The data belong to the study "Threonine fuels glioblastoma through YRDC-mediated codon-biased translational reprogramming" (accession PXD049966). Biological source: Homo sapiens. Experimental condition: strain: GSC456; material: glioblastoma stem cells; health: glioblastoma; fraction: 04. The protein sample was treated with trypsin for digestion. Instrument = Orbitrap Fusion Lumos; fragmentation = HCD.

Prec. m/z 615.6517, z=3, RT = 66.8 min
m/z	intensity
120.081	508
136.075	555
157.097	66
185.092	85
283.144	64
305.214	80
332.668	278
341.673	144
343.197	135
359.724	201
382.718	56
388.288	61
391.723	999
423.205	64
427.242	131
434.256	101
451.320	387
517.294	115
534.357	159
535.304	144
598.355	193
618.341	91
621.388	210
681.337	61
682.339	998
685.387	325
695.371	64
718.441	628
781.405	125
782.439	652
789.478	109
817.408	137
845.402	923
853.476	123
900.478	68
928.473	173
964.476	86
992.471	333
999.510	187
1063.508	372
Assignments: 391.723: y4++ | 682.339: b3 | 845.402: b4 | 782.439: y4 | 718.441: y4-CH4SO | 136.075: imm. Y | 120.081: imm. F | 451.320: y1 | 1063.508: b6 | 992.471: b5 | 685.387: y3 | 621.388: y3-CH4SO | 359.724: y4-CH4SO++ | 598.355: y2 | 999.510: b6-CH4SO | 928.473: b5-CH4SO | 534.357: y2-CH4SO | 535.304: b2 | 817.408: a4 | 343.197: y3++ | 427.242: y5++ | 781.405: b4-CH4SO | 853.476: y5 | 517.294: b2-H2O | 789.478: y5-CH4SO | 434.256: b1 | 618.341: b3-CH4SO | 964.476: a5 | 185.092: int PS | 305.214: intact tag | 157.097: int PS-CO | 382.718: y4-H2O++
Likeliest peptide: [TMTpro]-ETM[Oxidation]YFAPSM[Oxidation]K[TMTpro], firm, 99%
Modified residues: a TMTpro tag on the N-terminus, oxidation on M3, oxidation on M9 and a TMTpro tag on K10 | Molecular formula: C70[13C]14H131N13[15N]4O24S2 | Monoisotopic mass: 1843.9345 Da | Matched intensity: 92% | Cleavages seen: 9 of 9 | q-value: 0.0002 | From protein: H/ACA ribonucleoprotein complex non-core subunit NAF1 (NAF1, Q96HR8) | Taxon: Homo sapiens | Precursor neutral mass: 1843.933 Da